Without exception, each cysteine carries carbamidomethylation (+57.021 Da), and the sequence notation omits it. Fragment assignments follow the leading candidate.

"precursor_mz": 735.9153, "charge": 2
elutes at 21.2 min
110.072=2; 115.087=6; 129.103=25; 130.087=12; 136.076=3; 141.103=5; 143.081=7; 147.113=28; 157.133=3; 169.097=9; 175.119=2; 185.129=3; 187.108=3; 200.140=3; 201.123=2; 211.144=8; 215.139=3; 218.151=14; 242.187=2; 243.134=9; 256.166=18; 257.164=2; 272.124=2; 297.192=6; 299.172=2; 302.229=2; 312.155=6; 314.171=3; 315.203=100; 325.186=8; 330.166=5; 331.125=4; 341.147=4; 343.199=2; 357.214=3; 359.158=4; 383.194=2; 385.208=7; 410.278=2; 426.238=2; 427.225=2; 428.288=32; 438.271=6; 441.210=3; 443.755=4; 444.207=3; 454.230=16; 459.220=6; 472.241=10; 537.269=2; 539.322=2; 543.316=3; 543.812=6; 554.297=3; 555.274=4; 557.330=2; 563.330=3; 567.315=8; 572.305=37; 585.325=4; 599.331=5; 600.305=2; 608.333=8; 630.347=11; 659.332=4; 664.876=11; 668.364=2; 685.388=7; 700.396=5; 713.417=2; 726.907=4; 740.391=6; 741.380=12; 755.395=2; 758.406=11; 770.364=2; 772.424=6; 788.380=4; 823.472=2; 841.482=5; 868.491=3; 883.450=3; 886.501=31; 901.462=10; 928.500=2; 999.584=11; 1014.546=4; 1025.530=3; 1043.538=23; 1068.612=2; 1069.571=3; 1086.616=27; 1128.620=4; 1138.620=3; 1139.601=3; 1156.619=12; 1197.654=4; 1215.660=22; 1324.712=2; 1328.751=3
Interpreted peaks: 147.113 y1; 218.151 y2; 315.203 y3; 428.288 y4; 543.316 y5; 630.347 y6; 758.406 y7; 886.501 y8; 443.755 y8^2; 999.584 y9; 1086.616 y10; 543.812 y10^2; 1215.660 y11; 608.333 y11^2; 1328.751 y12; 664.876 y12^2; 700.396 y13^2; 143.081 b2; 256.166 b3; 385.208 b4; 472.241 b5; 585.325 b6; 713.417 b7; 357.214 b7^2; 841.482 b8; 1043.538 b10; 1156.619 b11; 1324.712 b13; 129.103 y1-H2O; 130.087 y1-NH3; 200.140 y2-H2O; 201.123 y2-NH3; 297.192 y3-H2O; 410.278 y4-H2O; 740.391 y7-H2O; 741.380 y7-NH3; 868.491 y8-H2O; 1068.612 y10-H2O; 1197.654 y11-H2O; 599.331 y11-H2O^2; 454.230 b5-H2O; 567.315 b6-H2O; 823.472 b8-H2O; 1025.530 b10-H2O; 1138.620 b11-H2O; 1139.601 b11-NH3; 115.087 a2; 557.330 a6; 726.907 precursor-H2O^2; 141.103 internal PA-CO; 157.133 internal AI-CO; 169.097 internal PA; 185.129 internal AI; 211.144 internal IP; 215.139 internal IE-CO; 242.187 internal IK; 243.134 internal IE; 312.155 internal IES-H2O; 314.171 internal AIE; 330.166 internal IES; 331.125 internal QSD; 444.207 internal QSDI; 459.220 internal KQSD
Candidate peptides: {"AAIESIKQSDIPAK": "firm"}
Monoisotopic mass: 1469.8090 Da

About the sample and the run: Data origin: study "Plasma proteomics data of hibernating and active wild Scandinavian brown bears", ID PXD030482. Origin (species): Ursus arctos arctos. Experimental condition: material: blood plasma (EDTA); extract: 50K MWCO filter permeate. The protease used was trypsin. Tandem mass spectra were obtained on Q Exactive HF by means of HCD fragmentation.